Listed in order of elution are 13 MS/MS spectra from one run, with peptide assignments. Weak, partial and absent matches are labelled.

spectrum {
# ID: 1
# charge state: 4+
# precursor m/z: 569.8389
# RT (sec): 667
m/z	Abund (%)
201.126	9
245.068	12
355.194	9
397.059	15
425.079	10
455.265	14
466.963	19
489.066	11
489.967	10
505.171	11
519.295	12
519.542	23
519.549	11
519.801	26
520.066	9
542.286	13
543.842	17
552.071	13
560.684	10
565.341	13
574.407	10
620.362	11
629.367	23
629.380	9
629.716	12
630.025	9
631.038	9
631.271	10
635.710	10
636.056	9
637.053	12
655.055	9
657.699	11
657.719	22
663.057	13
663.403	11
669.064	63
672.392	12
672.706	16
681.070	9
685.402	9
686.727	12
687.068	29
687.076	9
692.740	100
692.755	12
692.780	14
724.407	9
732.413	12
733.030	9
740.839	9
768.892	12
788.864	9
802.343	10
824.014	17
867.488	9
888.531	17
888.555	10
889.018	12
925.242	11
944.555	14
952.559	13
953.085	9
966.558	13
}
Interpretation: SLATQEGEWKALKRKKFKK - fairly high, 90%
Matched peaks:
- 201.126: b2
- 355.194: b4-H2O
- 565.341: precursor-H2O^4
- 669.064: y16^3
- 692.740: y17^3
- 824.014: y13^2
- 888.531: y14^2
- 952.559: y15^2

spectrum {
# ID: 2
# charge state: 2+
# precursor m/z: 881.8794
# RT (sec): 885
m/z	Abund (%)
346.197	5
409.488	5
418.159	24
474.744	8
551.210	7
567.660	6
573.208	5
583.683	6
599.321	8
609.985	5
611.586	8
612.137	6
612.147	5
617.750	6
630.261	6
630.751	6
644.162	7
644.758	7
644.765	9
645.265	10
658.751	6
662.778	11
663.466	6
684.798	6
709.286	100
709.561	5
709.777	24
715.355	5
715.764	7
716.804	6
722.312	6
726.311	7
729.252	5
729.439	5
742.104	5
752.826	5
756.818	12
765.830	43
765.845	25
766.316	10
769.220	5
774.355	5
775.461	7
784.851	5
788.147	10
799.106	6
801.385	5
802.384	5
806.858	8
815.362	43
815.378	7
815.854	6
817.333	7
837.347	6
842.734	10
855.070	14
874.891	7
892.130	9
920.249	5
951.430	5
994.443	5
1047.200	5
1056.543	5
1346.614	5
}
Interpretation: TGSGDPKEEEEEELVD - medium, 80%
Matched peaks:
- 346.197: y3
- 418.159: b5
- 644.765: b12^2
- 645.265: b12^2 M+1
- 709.286: b13^2
- 722.312: y12-NH3^2
- 756.818: b14-H2O^2
- 765.830: b14^2
- 815.362: b15^2

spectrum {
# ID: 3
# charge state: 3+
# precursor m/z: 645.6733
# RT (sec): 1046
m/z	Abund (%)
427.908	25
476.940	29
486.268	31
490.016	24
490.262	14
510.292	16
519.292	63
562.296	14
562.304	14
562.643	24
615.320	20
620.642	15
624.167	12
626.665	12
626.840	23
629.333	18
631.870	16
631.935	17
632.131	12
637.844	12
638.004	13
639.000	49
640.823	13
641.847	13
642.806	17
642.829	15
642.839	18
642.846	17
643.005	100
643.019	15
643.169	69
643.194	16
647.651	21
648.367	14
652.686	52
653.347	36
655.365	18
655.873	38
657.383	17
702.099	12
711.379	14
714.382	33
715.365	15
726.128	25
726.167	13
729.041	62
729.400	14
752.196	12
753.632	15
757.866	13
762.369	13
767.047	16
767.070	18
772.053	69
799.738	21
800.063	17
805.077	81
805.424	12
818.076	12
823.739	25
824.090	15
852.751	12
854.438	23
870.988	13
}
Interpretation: unidentified

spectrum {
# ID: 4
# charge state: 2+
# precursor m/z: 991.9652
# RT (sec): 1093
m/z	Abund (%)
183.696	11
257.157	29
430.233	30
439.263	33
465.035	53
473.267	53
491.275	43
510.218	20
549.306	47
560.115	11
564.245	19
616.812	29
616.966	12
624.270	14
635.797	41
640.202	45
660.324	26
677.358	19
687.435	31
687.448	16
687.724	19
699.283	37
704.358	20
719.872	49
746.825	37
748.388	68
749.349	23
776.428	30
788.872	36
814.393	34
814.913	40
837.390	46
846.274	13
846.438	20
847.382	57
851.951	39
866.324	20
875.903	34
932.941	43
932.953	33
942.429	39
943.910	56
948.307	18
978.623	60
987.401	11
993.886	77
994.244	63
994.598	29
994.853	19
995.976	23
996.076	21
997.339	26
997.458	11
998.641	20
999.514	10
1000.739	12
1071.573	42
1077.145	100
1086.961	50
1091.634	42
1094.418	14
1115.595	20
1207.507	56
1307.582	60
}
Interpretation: PPQDGEDEPELVQKETAT - low, 55%
Matched peaks:
- 549.306: y10-H2O^2
- 624.270: b6
- 660.324: y6-NH3
- 677.358: y6
- 776.428: y7
- 837.390: b15-H2O^2
- 1094.418: b10
- 1115.595: y10
- 1207.507: b11

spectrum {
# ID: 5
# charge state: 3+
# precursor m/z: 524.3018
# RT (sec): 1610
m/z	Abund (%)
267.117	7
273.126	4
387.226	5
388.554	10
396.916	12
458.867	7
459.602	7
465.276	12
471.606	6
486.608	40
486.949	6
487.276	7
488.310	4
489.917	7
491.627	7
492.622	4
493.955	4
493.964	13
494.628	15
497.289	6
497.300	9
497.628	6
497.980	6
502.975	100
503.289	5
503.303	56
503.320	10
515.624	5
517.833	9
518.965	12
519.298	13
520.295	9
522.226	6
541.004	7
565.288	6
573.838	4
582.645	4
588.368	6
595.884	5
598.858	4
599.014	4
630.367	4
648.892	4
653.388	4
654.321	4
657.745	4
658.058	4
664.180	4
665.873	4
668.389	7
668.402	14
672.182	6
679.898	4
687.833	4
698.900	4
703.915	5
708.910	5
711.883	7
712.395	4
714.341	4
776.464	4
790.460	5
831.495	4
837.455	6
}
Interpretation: none found

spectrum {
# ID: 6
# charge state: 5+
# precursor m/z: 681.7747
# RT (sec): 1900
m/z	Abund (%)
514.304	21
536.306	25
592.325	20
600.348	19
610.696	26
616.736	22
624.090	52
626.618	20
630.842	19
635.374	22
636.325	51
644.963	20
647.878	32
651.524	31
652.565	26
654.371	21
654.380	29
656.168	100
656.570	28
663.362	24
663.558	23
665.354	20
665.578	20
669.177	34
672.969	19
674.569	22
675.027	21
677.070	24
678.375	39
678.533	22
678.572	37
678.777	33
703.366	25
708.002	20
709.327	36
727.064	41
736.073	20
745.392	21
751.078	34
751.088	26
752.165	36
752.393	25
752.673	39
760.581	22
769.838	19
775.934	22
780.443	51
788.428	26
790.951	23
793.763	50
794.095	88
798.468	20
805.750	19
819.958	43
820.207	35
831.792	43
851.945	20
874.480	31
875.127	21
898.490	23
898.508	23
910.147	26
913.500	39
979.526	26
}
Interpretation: no reliable match

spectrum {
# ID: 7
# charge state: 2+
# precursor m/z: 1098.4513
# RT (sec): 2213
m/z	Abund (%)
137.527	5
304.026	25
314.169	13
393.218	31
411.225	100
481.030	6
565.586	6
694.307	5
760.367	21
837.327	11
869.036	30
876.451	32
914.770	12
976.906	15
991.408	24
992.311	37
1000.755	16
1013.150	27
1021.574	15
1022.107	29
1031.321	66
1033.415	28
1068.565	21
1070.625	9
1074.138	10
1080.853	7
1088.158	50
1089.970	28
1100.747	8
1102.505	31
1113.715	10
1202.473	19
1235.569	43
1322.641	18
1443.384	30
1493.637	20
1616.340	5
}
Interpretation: unidentified

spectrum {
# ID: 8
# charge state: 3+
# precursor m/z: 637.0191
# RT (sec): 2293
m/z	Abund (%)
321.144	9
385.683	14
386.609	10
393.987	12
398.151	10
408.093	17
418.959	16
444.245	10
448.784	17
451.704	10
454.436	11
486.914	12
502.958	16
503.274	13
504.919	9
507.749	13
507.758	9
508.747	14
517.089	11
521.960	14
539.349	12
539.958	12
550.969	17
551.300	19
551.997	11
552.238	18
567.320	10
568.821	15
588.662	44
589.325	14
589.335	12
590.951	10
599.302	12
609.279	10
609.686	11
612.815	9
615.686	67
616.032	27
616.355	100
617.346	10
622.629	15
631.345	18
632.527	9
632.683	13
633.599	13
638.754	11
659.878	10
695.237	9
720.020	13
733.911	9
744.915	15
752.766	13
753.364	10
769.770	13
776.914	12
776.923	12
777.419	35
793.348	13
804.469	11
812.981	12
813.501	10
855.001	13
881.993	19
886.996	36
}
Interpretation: HMESRIM[+15.9949]IPLKISPLQ - medium, 65% / HM[+15.9949]ESRIMIPLKISPLQ - very low, 25%
The peaks do not settle the modification site.
Matched peaks (first sequence):
- 321.144: b5^2
- 398.151: b3
- 444.245: y4
- 507.749: b8^2
- 612.815: b10^2
- 615.686: precursor-CH4SO^3
- 631.345: precursor-NH3^3
- 776.923: b13^2
- 881.993: b15^2

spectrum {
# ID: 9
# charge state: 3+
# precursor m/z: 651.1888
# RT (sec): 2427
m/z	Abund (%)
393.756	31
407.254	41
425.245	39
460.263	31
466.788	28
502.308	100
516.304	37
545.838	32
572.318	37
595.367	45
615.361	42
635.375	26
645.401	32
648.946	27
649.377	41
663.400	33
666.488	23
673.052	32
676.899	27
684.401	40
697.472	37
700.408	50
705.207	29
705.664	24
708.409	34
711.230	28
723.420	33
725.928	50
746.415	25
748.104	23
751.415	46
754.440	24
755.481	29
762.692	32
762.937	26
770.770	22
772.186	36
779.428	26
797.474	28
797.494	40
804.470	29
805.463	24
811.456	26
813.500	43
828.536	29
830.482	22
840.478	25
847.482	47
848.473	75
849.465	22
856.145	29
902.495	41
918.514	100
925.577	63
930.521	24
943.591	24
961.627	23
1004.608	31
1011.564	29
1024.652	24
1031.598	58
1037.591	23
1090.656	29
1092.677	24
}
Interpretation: no confident match

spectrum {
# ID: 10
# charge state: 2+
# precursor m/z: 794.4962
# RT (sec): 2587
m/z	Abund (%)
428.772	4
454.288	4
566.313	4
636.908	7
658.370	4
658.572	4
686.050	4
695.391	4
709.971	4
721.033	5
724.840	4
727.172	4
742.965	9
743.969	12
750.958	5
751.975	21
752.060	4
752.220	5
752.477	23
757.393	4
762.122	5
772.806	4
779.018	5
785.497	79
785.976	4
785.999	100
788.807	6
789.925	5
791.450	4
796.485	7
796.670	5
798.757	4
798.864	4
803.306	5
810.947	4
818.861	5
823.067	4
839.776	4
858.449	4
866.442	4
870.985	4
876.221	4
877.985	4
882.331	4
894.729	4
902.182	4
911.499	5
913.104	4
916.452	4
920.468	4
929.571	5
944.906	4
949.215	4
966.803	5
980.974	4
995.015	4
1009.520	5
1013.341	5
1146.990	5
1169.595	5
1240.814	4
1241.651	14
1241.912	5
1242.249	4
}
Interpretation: unassigned

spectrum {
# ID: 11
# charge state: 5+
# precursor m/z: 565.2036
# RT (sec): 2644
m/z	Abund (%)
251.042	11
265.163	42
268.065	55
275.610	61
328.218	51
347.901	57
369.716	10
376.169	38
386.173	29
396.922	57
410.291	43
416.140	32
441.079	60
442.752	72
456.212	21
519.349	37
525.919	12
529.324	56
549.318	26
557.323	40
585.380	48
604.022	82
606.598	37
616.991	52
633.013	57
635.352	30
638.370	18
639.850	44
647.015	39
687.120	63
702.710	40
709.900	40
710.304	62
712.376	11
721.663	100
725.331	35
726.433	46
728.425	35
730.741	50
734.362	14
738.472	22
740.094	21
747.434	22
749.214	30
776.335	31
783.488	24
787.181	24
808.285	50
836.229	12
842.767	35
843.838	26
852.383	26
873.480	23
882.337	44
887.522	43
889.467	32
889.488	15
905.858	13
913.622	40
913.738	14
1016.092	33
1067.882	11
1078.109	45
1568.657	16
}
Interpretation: unidentified

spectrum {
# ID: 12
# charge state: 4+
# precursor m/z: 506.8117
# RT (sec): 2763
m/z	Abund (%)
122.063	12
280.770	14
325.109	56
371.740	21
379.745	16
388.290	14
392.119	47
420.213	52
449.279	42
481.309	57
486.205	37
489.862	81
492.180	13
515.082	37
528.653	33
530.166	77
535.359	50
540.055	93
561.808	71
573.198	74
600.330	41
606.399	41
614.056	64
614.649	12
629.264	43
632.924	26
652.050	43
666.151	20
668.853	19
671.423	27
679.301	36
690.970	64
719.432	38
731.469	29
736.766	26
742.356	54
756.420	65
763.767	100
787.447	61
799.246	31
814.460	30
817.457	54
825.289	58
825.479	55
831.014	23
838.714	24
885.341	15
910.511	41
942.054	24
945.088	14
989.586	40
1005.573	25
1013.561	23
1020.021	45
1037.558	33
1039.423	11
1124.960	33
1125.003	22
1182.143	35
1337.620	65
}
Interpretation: unknown

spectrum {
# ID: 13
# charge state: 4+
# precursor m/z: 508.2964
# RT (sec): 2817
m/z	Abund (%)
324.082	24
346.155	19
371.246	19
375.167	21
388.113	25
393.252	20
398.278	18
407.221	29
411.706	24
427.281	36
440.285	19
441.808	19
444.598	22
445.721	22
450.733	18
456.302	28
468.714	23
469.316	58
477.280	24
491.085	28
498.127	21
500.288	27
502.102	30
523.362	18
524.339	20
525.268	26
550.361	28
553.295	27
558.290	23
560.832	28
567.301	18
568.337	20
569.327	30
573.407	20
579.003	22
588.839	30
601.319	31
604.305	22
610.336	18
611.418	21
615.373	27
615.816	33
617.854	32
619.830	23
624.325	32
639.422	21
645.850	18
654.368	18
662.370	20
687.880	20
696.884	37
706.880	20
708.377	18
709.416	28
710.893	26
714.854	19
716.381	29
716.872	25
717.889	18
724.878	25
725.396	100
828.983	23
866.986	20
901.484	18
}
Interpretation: not identified

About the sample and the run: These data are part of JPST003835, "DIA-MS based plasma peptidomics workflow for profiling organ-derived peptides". The origin of the sample is Mus musculus. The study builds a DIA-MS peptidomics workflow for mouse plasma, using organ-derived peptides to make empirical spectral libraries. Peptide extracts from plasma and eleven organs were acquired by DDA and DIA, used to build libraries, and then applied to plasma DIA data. Conditions of this sample: material: liver; extract: endogenous peptide extract. Enzyme field: none; sample not digested. Instrument used: timsTOF HT.